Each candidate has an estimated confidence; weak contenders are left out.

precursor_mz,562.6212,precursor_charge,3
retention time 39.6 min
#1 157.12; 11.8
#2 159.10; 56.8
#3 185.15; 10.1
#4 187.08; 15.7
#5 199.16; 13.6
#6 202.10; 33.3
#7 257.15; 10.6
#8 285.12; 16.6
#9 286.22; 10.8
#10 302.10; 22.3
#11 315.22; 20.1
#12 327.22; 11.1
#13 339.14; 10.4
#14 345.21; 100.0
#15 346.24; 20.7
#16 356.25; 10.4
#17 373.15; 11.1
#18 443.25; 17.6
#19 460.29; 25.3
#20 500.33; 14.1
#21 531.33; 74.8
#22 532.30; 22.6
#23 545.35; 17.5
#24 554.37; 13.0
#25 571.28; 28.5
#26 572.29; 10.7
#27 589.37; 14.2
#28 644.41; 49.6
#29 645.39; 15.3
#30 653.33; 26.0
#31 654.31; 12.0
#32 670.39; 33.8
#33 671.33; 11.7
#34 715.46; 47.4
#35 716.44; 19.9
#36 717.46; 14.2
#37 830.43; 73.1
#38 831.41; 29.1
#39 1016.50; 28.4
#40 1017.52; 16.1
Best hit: SNIQQVWDAIADPTK [confident, 99%]
PTMs: none
Share of listed intensity explained: 77%
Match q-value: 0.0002
Neutral mass: 1684.842 Da
Order taken from the database: S1-N2, P13-K15
Assigned peaks: 345.21 = y3 | 460.29 = y4 | 531.33 = y5 | 644.41 = y6 | 715.46 = y7 | 830.43 = y8 | 1016.50 = y9 | 202.10 = b2 | 315.22 = b3 | 443.25 = b4 | 571.28 = b5 | 670.39 = b6 | 327.22 = y3-H2O | 185.15 = b2-NH3 | 554.37 = b5-NH3 | 653.33 = b6-NH3 | 159.10 = Imm-W | 532.30 = y5+i | 572.29 = b5+i | 645.39 = y6+i | 654.31 = b6-NH3+i | 716.44 = y7+i | 831.41 = y8+i | 1017.52 = y9+i

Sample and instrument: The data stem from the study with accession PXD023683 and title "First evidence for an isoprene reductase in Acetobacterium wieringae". Conditions of this sample: organism: enrichment culture (Acetobacterium wieringae and Comamonas sp.); material: cells; medium: H2/bicarbonate minimal medium; treatment: no isoprene; time: 10 days. Proteins were cut into peptides with trypsin. Instrument: Orbitrap Fusion Lumos, HCD. Fragment m/z values are accurate only to about 0.5.